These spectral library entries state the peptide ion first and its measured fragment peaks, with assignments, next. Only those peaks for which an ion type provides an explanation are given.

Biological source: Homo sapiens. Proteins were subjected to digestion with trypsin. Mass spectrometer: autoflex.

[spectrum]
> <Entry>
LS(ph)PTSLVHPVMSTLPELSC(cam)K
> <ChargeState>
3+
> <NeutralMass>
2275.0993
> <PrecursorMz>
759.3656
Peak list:
281.088 | 0.04 b2,
367.175 | 0.03 y6(2+),
629.331 | 0.03 int. PVMSTL,
635.350 | 0.03 int. PTSLVH,
666.008 | 0.12 y18(3+),
681.338 | 0.09 y12(2+),
706.833 | 0.04 b13-H2O(2+),
723.394 | 0.03 b14-H3PO4(2+),
726.712 | 1.00 precursor-H3PO4(3+),
733.350 | 0.25 y6,
749.871 | 0.07 y13(2+),
817.455 | 0.10 b8-H3PO4,
846.445 | 0.03 y7,
885.424 | 0.03 b16(2+),
899.462 | 0.03 y16(2+),
949.987 | 0.06 y17(2+),
998.519 | 0.11 y18(2+),
999.017 | 0.21 y18(2+) M+1,
1033.018 | 0.03 y19-H3PO4(2+),
1082.018 | 0.03 y19(2+),
1165.560 | 0.05 y10
Match probability: 99%

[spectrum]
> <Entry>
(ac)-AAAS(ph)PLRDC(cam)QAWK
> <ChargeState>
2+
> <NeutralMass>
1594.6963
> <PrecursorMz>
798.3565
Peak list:
316.166 | 0.03 y2-NH3,
325.147 | 0.02 b4-H3PO4,
333.191 | 0.05 y2,
404.225 | 0.04 y3,
547.751 | 0.04 b10-H3PO4(2+),
583.269 | 0.06 b11-H3PO4(2+),
587.293 | 0.14 y9(2+),
621.800 | 0.02 y10-H3PO4(2+),
657.320 | 0.05 y11-H3PO4(2+),
692.316 | 0.07 y5,
741.827 | 0.02 y12(2+),
749.363 | 1.00 precursor-H3PO4(2+),
770.357 | 0.02 int. PLRDC(cam)Q,
789.355 | 0.08 b7,
789.846 | 0.03 precursor-NH3(2+),
806.405 | 0.04 b8-H3PO4,
807.341 | 0.03 y6,
1094.508 | 0.02 b10-H3PO4,
1165.538 | 0.07 b11-H3PO4,
1263.508 | 0.07 b11,
1351.625 | 0.05 b12-H3PO4
Match probability: 99%